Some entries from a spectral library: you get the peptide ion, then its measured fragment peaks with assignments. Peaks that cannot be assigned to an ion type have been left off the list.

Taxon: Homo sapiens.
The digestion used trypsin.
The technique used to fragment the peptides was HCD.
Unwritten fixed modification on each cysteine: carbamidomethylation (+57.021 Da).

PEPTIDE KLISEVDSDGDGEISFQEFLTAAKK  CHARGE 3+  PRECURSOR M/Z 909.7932
	129.102 / 100 y1-H2O
	120.080 / 67 imm F
	1182.653 / 61 y10
	778.483 / 48 y7
	355.269 / 43 b3
	102.055 / 42 imm E
	518.332 / 39 y5
	1382.774 / 37 y12
	631.415 / 37 y6
	571.346 / 33 b5
	670.415 / 32 b6
	673.305 / 29 b13++
	275.208 / 27 y2
	417.283 / 27 y4
	591.831 / 25 y10++
	346.249 / 21 y3
	242.187 / 18 b2
	147.113 / 15 y1
	363.170 / 15 internal SFQ
	101.108 / 13 a1
	302.101 / 11 internal DGE
	101.071 / 10 imm Q
	442.305 / 7 b4
	509.293 / 7 y9-H2O++
ID confidence: very high

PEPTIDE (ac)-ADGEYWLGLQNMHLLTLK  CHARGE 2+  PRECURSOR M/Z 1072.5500
	1267.717 / 100 y11
	415.145 / 78 b4
	578.208 / 59 b5
	1380.798 / 52 y12
	764.287 / 33 b6
	1097.611 / 26 y9
	1566.876 / 24 y13
	560.197 / 15 b5-H2O
	969.549 / 15 y8
	286.103 / 14 b3
	397.134 / 13 b4-H2O
	1210.692 / 13 y10
	361.243 / 12 y3
	724.469 / 11 y6
	387.151 / 10 a4
	474.327 / 10 y4
	877.379 / 10 b7
	550.216 / 10 a5
	1064.038 / 9 parent-NH3++
	1730.948 / 9 y14 isotope
	147.113 / 9 y1
	229.082 / 8 b2
	934.391 / 8 b8
	587.412 / 8 y5
	1250.688 / 8 y11-NH3
	1729.949 / 7 y14
	260.198 / 6 y2
	187.070 / 6 internal GE
	634.365 / 6 y11++
	1063.547 / 5 parent-H2O++
	136.074 / 5 imm Y
	1080.584 / 5 y9-NH3
	855.518 / 4 y7
	746.273 / 4 b6-H2O
	159.091 / 4 imm W
	211.071 / 3 b2-H2O
	865.476 / 3 y14++
	302.097 / 3 internal DGE
	293.112 / 2 internal EY
ID confidence: very high

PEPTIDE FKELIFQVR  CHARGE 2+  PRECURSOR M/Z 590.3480
	904.524 / 100 y7
	775.481 / 61 y6
	662.398 / 48 y5
	549.314 / 45 y4
	276.170 / 26 b2
	405.212 / 22 b3
	120.081 / 13 imm F
	175.119 / 12 y1
	886.514 / 8 y7-H2O
	516.815 / 8 y8++
	402.245 / 8 y3
	387.203 / 7 b3-H2O
	240.134 / 7 internal KE-H2O
	259.144 / 6 b2-NH3
	518.297 / 5 b4
	274.188 / 4 y2
	276.134 / 4 internal FQ
	243.133 / 4 internal EL
	389.217 / 3 internal IFQ
	257.160 / 3 y2-NH3
	356.216 / 3 internal ELI
	532.289 / 2 y4-NH3
	385.217 / 2 y3-NH3
	215.139 / 1 internal EL-CO
	1032.622 / 1 y8
	484.312 / 1 internal KELI
	158.092 / 1 y1-NH3
	258.143 / 1 internal KE
	758.456 / 1 y6-NH3
	227.175 / 1 internal LI
ID confidence: very high